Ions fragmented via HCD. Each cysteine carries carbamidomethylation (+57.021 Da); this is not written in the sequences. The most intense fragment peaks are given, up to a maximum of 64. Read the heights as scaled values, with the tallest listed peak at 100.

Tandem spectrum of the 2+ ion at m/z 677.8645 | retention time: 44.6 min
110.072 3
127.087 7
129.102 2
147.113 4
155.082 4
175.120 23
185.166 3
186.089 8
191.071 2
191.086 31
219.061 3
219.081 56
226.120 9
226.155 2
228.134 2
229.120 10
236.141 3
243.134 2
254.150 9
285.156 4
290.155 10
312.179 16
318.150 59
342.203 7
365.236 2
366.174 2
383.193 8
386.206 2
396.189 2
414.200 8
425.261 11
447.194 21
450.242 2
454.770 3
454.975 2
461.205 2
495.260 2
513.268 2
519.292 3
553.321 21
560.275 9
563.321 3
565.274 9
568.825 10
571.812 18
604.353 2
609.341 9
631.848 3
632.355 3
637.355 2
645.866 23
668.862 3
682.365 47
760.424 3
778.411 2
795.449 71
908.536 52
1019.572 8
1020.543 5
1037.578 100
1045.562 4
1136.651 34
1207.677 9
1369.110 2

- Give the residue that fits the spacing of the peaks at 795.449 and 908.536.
  The two peaks differ by 113.087; this matches leucine or isoleucine (L/I), residue mass 113.084.

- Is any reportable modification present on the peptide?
  Yes, specifically oxidation on M1.

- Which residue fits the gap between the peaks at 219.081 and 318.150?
  Gap of 99.069 observed, consistent with residue mass 99.068 for valine (V).

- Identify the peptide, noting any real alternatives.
  M(ox)AVEIIEQLHR 99%

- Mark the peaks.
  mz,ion
1037.578,y8
795.449,y6
318.150,b3
219.081,b2
908.536,y7
682.365,y5
1136.651,y9
191.086,a2
175.120,y1
645.866,precursor-CH4SO++
447.194,b4
553.321,y4
312.179,y2
425.261,y3
568.825,y9++
229.120,int(VE)
290.155,a3
254.150,b3-CH4SO
560.275,b5
1207.677,y10
1019.572,y8-H2O
383.193,b4-CH4SO
342.203,int(VEI)
1020.543,y8-NH3
155.082,b2-CH4SO
454.770,y7++
519.292,y8++
110.072,imm H
668.862,precursor-H2O++
604.353,y10++
243.134,int(EI)